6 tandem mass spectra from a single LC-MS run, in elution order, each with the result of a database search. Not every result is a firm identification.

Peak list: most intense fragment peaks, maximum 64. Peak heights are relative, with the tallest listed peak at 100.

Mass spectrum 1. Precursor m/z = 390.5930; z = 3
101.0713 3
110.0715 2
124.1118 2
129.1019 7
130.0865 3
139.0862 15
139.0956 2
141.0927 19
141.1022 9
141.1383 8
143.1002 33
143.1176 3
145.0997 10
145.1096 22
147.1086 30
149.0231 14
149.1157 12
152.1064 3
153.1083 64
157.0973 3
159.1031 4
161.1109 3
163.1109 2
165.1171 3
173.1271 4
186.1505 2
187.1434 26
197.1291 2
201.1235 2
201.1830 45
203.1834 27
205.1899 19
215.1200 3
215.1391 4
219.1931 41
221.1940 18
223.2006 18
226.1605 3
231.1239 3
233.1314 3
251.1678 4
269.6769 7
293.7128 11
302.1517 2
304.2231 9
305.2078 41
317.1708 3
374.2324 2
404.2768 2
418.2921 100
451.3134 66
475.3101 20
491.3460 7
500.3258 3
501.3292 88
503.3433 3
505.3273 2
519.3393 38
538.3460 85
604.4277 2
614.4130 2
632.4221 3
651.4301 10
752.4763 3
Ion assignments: none made
Leading candidate: no reliable match

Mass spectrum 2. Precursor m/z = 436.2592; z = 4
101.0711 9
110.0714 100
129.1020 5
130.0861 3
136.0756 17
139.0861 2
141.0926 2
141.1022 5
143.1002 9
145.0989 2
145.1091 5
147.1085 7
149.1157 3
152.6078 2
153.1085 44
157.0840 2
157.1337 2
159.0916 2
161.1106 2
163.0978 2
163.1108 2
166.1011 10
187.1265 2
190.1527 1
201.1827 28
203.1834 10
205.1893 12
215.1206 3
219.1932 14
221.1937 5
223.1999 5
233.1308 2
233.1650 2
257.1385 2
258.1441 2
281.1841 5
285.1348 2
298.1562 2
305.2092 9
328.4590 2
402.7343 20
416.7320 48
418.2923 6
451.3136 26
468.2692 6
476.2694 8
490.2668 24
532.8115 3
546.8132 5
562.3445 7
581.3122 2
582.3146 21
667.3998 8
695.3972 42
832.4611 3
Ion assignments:
ion	m/z
y1 +K[iTRAQ8plex]	451.31
b1 +[iTRAQ8plex]-Y	468.27
b2 +N	582.31
b3 +L	695.40
b4 +H	832.46
b4++	416.73
b5++ +F	490.27
b6++ +L	546.81
y2-NH3	562.34
a3	667.40
internal HF-CO	257.14
internal HF	285.13
imm(Q)	101.07
imm(H)	110.07
imm(Y)	136.08
tag ion	305.21
Leading candidate: [iTRAQ8plex]-YNLHFLAQK[iTRAQ8plex]
Conf.: fairly confident

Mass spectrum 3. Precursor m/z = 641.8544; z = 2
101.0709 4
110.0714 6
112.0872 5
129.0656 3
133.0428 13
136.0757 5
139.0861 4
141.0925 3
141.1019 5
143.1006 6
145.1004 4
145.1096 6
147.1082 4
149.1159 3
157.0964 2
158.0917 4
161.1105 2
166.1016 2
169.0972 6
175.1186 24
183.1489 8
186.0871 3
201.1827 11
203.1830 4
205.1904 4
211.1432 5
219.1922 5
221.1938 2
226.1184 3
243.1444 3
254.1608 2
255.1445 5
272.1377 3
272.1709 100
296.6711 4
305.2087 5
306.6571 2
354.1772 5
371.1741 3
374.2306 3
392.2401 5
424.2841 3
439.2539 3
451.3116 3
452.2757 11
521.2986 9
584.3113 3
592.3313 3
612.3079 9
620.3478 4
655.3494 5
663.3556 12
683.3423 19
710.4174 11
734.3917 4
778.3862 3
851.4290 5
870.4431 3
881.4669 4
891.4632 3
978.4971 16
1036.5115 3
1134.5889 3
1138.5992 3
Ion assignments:
ion	m/z
y1 +R	175.12
y5	663.36
y6 +D	778.39
y7 +I	891.46
b1 +[iTRAQ8plex]-S	392.24
b3 +ID	620.35
b4 +N	734.39
b5 +F	881.47
y1-NH3	158.09
y2-NH3	272.14
imm(R-NH3)	112.09
tag ion	305.21
Leading candidate: [iTRAQ8plex]-SIDNFLNR
Conf.: fairly confident

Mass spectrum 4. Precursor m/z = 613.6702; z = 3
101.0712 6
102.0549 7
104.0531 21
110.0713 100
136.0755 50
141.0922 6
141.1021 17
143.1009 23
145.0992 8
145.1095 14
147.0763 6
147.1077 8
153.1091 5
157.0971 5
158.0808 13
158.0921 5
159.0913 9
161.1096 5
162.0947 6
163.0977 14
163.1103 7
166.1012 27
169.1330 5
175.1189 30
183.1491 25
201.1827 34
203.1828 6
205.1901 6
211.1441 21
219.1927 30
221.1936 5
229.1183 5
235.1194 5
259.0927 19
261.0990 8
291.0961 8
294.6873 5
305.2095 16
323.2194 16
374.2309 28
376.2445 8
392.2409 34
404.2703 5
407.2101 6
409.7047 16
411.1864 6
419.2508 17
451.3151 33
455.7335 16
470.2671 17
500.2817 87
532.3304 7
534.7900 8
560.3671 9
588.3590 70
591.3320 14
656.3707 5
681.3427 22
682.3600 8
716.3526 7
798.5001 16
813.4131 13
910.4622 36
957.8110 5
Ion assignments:
ion	m/z
y1 +R	175.12
y4 +PVE	500.28
y6 +TD	716.35
y7 +P	813.41
y7++	407.21
y8 +P	910.46
y8++	455.73
b1 +[iTRAQ8plex]-S	392.24
b3 +PV	588.36
b5 +PI	798.50
y1-NH3	158.09
a3	560.37
internal PPTD	411.19
imm(E)	102.05
imm(M)	104.05
tag ion	305.21
Leading candidate: [iTRAQ8plex]-SPVPIMPPTDPVER
Conf.: confident

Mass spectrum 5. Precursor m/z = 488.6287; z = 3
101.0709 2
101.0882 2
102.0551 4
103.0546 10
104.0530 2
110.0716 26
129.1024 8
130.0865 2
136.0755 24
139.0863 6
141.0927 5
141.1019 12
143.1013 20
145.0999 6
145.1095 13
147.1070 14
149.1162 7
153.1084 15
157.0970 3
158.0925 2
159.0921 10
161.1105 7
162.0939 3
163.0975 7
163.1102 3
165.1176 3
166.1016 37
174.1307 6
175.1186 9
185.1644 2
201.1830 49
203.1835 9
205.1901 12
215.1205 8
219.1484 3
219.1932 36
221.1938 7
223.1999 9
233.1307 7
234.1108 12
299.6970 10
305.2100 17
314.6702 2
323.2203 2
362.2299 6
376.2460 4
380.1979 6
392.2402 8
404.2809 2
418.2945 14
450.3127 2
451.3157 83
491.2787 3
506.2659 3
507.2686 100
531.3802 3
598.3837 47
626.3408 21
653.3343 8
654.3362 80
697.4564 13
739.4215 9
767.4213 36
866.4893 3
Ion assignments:
ion	m/z
y1 +K[iTRAQ8plex]	451.32
y2 +F	598.38
y2++	299.70
y3 +V	697.46
b1 +[iTRAQ8plex]-S	392.24
b2 +D	507.27
b3 +F	654.34
b4 +I	767.42
b5 +V	866.49
a3	626.34
a4	739.42
tag ion	305.21
Leading candidate: [iTRAQ8plex]-SDFIVFK[iTRAQ8plex]
Conf.: fairly confident

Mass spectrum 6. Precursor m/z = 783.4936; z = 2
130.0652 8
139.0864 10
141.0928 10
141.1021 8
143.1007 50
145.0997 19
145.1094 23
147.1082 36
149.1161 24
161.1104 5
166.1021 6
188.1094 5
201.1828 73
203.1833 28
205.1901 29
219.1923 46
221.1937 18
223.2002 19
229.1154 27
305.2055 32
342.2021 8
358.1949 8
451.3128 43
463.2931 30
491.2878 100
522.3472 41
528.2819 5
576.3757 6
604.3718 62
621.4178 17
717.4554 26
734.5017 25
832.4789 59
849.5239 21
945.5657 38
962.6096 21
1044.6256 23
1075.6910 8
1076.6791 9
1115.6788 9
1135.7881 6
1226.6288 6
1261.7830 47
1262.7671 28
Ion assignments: none made
Leading candidate: no reliable match

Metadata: Cleavage enzyme: trypsin. Instrument | Q Exactive.